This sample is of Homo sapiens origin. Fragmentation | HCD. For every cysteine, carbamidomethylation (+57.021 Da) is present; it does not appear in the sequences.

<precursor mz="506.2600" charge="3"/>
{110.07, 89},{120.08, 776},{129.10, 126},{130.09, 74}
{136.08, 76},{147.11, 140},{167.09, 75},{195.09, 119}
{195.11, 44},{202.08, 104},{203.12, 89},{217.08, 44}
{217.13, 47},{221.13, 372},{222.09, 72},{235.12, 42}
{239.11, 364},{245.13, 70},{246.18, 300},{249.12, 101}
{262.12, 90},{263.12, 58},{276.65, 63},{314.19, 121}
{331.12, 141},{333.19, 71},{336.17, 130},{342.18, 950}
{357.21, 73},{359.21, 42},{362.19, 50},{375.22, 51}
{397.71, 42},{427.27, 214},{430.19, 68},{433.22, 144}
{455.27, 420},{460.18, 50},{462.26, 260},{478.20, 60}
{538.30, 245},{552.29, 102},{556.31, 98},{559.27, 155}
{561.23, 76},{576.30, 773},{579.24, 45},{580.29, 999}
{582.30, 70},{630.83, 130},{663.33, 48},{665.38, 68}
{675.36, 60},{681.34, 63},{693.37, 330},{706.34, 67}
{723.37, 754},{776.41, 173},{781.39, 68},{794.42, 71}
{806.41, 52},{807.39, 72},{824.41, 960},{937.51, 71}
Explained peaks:
m/z 110.07: imm. H
m/z 120.08: imm. F
m/z 129.10: y1-18
m/z 130.09: y1-17
m/z 147.11: y1
m/z 195.11: internal PP
m/z 202.08: internal NS
m/z 217.08: internal SE
m/z 217.13: internal PF-28
m/z 221.13: internal TF-28
m/z 235.12: internal HP
m/z 239.11: b2
m/z 245.13: internal PF
m/z 246.18: y2
m/z 249.12: internal TF
m/z 262.12: internal FN
m/z 331.12: internal NSE
m/z 336.17: b3
m/z 342.18: internal PPF
m/z 357.21: y3-18
m/z 362.19: y6(2+)
m/z 375.22: y3
m/z 397.71: b7(2+)
m/z 430.19: internal NSEV
m/z 433.22: b4
m/z 455.27: internal PPFI
m/z 462.26: y4
m/z 478.20: internal FNSE
m/z 552.29: a5
m/z 556.31: internal PPFIT
m/z 559.27: y5-17
m/z 576.30: y5
m/z 580.29: b5
m/z 582.30: y10-18(2+)
m/z 630.83: y11-18(2+)
m/z 665.38: a6
m/z 675.36: b6-18
m/z 693.37: b6
m/z 706.34: y6-17
m/z 723.37: y6
m/z 776.41: b7-18
m/z 794.42: b7
m/z 806.41: y7-18
m/z 807.39: y7-17
m/z 824.41: y7
m/z 937.51: y8
First choice: THPPFITFNSEVK
How sure: high, 90%
Elemental formula: C71H105N17O20
Monoisotopic mass: 1515.7722 Da
Precursor mass error: -9.2 ppm
Share of listed intensity explained: 86%